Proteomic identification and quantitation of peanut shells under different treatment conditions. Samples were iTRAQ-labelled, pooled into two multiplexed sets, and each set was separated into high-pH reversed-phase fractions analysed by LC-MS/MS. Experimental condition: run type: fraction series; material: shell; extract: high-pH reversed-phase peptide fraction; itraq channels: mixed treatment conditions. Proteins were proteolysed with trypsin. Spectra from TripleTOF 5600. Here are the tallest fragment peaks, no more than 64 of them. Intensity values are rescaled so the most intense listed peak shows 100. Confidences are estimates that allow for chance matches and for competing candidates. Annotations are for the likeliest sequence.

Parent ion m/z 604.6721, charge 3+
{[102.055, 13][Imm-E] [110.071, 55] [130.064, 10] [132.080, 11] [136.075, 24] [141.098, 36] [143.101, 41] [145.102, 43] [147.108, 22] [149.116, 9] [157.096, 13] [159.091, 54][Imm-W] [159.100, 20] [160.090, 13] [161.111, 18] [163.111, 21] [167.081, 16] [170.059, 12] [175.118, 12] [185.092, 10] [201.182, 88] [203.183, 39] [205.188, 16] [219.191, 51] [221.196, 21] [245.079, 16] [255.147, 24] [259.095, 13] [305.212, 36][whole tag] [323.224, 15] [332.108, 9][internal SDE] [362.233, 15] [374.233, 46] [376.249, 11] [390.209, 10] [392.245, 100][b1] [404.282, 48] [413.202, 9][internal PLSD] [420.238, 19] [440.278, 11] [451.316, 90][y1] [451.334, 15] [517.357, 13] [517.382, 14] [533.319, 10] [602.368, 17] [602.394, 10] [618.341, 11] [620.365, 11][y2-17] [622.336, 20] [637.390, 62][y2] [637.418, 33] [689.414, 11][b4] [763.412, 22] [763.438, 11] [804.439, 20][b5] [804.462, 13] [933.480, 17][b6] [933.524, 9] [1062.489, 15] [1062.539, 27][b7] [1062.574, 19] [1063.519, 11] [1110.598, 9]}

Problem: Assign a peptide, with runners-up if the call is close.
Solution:
  [iTRAQ8plex]-SPLSDEEIWK[iTRAQ8plex] 0.99

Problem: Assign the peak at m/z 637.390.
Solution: Ion: y2. m/z: 637.390. Corresponds to the last 2 residues (WK), charge 1+.